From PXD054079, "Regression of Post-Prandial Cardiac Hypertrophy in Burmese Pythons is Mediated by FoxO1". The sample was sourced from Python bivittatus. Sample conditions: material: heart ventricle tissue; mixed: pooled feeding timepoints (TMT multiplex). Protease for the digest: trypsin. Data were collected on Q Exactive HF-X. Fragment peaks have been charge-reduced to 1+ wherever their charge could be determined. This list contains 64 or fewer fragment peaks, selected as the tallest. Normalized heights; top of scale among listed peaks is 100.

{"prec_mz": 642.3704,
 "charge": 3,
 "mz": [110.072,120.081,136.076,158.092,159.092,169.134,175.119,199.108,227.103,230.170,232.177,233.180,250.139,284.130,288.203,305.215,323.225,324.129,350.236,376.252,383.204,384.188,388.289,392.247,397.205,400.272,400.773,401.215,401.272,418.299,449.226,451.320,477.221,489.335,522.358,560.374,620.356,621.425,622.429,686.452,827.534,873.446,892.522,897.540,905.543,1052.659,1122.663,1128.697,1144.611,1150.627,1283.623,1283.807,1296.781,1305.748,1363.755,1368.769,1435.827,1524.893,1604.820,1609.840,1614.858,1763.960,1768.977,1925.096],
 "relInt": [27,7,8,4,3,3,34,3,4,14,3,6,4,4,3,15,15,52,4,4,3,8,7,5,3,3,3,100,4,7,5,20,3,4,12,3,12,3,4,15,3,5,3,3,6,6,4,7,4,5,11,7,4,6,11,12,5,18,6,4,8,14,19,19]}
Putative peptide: [+304.2071]-SIDK[+304.2071]PFIDPER 0.99
Modifications: a TMTpro tag on the N-terminus and a TMTpro tag on K4 | Molecular formula: C75[13C]14H143N17[15N]4O25 | Explained intensity: 39% | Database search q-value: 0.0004 | Taxon: Python bivittatus
Peaks accounted for: y1+ at 175.12; y3+ at 401.22; y7+ at 873.45; y8+ at 1305.75; b1+ at 392.25; b3+ at 620.36; b4+ at 1052.66; b6+ at 1296.78; b8+ at 1524.89; y1-NH3+ at 158.09; y3-H2O+ at 383.20; y3-NH3+ at 384.19; parent+ at 1925.10; imm. F at 120.08; tag ion at 305.22